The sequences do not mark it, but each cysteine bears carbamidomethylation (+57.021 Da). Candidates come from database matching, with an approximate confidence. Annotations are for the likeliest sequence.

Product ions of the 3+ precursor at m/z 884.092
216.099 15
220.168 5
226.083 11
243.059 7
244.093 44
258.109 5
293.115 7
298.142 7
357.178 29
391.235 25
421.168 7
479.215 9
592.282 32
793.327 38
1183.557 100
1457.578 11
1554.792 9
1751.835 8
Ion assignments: 391.235 -> y3 +PFK, 1183.557 -> y11, 592.282 -> y11++, 244.093 -> b2 +NE, 357.178 -> b3 +I, 226.083 -> b2-H2O, 216.099 -> a2, 258.109 -> int QE, 293.115 -> int EY, 479.215 -> int EYVS
Match: NEIQEYVSVEYLPPHMGGTDPFK
Confidence in the match: possible, 60%

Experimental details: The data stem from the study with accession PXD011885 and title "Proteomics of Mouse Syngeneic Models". Taxon: Mus musculus. The peptides come from proteins digested with trypsin. Instrument used: Q Exactive. Fragmentation used: HCD.